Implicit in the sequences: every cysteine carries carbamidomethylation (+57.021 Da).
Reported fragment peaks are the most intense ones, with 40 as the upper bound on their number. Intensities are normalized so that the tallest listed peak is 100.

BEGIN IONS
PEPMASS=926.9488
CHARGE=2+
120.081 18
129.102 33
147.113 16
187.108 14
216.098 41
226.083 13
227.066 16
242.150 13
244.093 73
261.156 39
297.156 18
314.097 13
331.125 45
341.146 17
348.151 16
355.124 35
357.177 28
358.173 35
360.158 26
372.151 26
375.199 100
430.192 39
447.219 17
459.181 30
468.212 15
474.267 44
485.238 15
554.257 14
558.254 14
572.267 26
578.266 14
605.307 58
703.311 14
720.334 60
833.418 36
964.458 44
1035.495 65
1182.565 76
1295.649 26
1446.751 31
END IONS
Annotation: {"147.11": "y1 +K", "261.16": "y2 +N", "375.20": "y3 +N", "474.27": "y4 +V", "605.31": "y5 +M", "720.33": "y6 +D", "833.42": "y7 +I", "964.46": "y8 +M", "1035.50": "y9 +A", "1182.57": "y10 +F", "1295.65": "y11 +L", "187.11": "b2 +VS", "430.19": "b4 +QD", "558.25": "b5 +Q", "129.10": "y1-H2O", "358.17": "y3-NH3", "703.31": "y6-NH3", "297.16": "b3-H2O", "216.10": "SQ internal", "242.15": "QL internal", "244.09": "QD internal", "331.13": "SQD internal", "357.18": "DQL internal", "360.16": "MID internal", "372.15": "QDQ internal", "459.18": "SQDQ internal", "485.24": "QDQL internal", "120.08": "immonium F"}
Candidate peptides:
- VSQDQLFAMIDMVNNK | 0.99
Chemical formula: C79H129N21O26S2
Share of listed intensity explained: 82%
From protein: Transmembrane protein 214 (LOC118265770, A0A9R0DPU6)
Position in protein: 290-305
Species: Spodoptera frugiperda
Observed mass: 1851.883 Da
Stretches of unproven order: V1-S2, Q3-D4

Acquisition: The study's record names Spodoptera frugiperda and Trichoplusia ni. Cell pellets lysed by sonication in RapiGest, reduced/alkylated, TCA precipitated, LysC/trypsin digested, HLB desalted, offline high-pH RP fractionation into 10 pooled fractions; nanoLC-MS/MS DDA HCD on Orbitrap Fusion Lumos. Recorded for this sample: strain: Sf21; material: cells; extract: tryptic peptides, high pH reversed-phase prefractionated; method: MaxQuant Andromeda peak list, HCD FTMS. Cleavage enzyme: trypsin. The peak lists were processed by MaxQuant, which moves fragments of known charge to their 1+ m/z.